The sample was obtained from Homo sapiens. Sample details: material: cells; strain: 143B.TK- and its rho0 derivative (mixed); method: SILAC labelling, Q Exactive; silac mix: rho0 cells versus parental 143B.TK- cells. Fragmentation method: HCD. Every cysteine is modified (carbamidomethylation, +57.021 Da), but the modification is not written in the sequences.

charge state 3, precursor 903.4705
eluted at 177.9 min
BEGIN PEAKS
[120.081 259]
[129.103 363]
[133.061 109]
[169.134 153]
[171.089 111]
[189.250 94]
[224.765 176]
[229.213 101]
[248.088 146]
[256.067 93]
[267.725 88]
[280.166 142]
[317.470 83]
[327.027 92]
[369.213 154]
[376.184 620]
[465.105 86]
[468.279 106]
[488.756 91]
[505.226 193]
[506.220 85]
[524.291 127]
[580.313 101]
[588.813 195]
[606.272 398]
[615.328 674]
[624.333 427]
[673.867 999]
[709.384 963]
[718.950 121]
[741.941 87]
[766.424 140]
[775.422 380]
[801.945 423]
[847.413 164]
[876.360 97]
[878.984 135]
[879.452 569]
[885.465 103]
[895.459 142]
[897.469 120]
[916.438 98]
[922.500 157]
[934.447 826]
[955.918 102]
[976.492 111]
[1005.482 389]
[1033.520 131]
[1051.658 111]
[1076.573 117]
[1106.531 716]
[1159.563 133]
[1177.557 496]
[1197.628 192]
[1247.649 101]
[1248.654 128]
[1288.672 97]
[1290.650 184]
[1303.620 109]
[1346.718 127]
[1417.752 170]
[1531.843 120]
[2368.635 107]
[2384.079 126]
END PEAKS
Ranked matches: {"MQLHGIAQPVTAVALATASLQTEKDN isolated at M+1": 0.90}
PTMs: none; Molecular formula: C116H195N33O39S; Monoisotopic mass: 2706.4011 Da; Protein's organism: Homo sapiens; Measured neutral mass: 2707.390 Da (M+1 peak); Order not fixed by the main ion series: Q2-Q8, V10-T11, L20-Q21
Peak annotations:
BEGIN PEAKS
[120.081 259] ?
[129.103 363] ?
[133.061 109] y1+
[169.134 153] ?
[171.089 111] ?
[189.250 94] ?
[224.765 176] ?
[229.213 101] ?
[248.088 146] y2+
[256.067 93] ?
[267.725 88] ?
[280.166 142] ?
[317.470 83] ?
[327.027 92] ?
[369.213 154] internal PVTA
[376.184 620] y3+
[465.105 86] ?
[468.279 106] internal PVTAV
[488.756 91] b9++
[505.226 193] y4+
[506.220 85] ?
[524.291 127] ?
[580.313 101] ?
[588.813 195] b11++
[606.272 398] y5+
[615.328 674] b12-H2O++
[624.333 427] b12++
[673.867 999] b13++
[709.384 963] b14++
[718.950 121] ?
[741.941 87] ?
[766.424 140] ?
[775.422 380] ?
[801.945 423] ?
[847.413 164] y7+
[876.360 97] ?
[878.984 135] b18-NH3++
[879.452 569] b8+
[885.465 103] ?
[895.459 142] ?
[897.469 120] precursor-NH3+++
[916.438 98] y8-H2O+
[922.500 157] b19-NH3++
[934.447 826] y8+
[955.918 102] ?
[976.492 111] b9+
[1005.482 389] y9+
[1033.520 131] ?
[1051.658 111] ?
[1076.573 117] ?
[1106.531 716] y10+
[1159.563 133] y11-H2O+
[1177.557 496] y11+
[1197.628 192] ?
[1247.649 101] b12+
[1248.654 128] b12+ isotope
[1288.672 97] y25++
[1290.650 184] y12+
[1303.620 109] ?
[1346.718 127] b13+
[1417.752 170] b14+
[1531.843 120] ?
[2368.635 107] ?
[2384.079 126] ?
END PEAKS